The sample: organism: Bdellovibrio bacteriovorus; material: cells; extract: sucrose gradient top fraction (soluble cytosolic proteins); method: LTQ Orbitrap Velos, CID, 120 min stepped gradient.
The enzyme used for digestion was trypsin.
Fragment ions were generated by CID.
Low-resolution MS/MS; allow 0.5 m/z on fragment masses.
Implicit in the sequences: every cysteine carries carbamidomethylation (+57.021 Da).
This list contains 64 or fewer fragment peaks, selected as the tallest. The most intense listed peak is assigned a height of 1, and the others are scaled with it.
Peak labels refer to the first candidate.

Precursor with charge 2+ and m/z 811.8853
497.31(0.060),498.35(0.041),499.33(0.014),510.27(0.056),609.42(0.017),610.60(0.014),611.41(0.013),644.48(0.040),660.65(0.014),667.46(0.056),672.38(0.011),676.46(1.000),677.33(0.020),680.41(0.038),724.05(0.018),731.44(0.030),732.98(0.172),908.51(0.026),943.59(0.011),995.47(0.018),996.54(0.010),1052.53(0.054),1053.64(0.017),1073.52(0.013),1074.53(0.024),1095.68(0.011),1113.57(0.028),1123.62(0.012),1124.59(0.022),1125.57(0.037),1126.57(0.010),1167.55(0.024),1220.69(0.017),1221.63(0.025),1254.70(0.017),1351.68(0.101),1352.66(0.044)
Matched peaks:
m/z 510.27: y(4)
m/z 667.46: y(13)-H2O++
m/z 676.46: y(13)++
m/z 680.41: y(6)
m/z 732.98: y(14)++
m/z 908.51: y(8)
m/z 1052.53: y(10)
m/z 1053.64: y(10) M+1
m/z 1113.57: b(12)
m/z 1167.55: y(11)
m/z 1351.68: y(13)
m/z 1352.66: y(13) M+1
First choice: SALPSDGSIDAVSM[+15.9949]EK (confidence 0.99)
Modified residues: oxidation on M14 | Formula: C66H111N17O28S | Monoisotopic mass: 1621.7505 Da | Organism: Bdellovibrio bacteriovorus | Precursor neutral mass: 1621.756 Da | Order not shown by the fragments: S1-A2, P4-S5, G7-S8, I9-D10, A11-V12, S13-K16